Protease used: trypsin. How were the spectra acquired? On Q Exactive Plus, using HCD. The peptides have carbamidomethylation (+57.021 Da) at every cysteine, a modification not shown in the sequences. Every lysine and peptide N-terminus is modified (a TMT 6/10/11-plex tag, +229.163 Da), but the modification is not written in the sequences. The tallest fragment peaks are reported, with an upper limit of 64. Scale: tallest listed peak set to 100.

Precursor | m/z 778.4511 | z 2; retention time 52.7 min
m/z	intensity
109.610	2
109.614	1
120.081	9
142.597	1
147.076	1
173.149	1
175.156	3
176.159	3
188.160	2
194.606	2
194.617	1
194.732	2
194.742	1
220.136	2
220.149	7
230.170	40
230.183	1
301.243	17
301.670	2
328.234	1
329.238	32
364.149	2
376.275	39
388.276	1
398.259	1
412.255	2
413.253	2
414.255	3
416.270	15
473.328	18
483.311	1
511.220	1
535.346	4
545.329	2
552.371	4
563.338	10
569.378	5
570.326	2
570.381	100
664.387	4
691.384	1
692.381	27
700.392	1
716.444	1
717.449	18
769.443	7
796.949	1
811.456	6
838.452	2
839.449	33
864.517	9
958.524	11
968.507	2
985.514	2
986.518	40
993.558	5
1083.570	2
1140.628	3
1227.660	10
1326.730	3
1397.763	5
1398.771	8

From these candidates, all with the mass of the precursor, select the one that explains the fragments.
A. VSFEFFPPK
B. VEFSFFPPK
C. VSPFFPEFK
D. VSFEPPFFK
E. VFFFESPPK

Chosen: A (VSFEFFPPK). The b and y ion matches total 15 for A, 11 for B, 5 for C, 9 for D and 7 for E.

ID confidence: 0.99
Marked peaks:
| m/z | ion |
|---|---|
| 120.081 | F immonium |
| 230.170 | intact tag |
| 301.243 | a1 |
| 329.238 | b1 |
| 364.149 | internal SFE |
| 376.275 | y1 |
| 388.276 | a2 |
| 398.259 | b2-H2O |
| 416.270 | b2 |
| 473.328 | y2 |
| 511.220 | internal SFEF |
| 535.346 | a3 |
| 545.329 | b3-H2O |
| 552.371 | y3-H2O |
| 563.338 | b3 |
| 570.381 | y3 |
| 664.387 | a4 |
| 692.381 | b4 |
| 717.449 | y4 |
| 769.443 | precursor-H2O 2+ |
| 811.456 | a5 |
| 839.449 | b5 |
| 864.517 | y5 |
| 958.524 | a6 |
| 968.507 | b6-H2O |
| 986.518 | b6 |
| 993.558 | y6 |
| 1083.570 | b7 |
| 1140.628 | y7 |
| 1227.660 | y8 |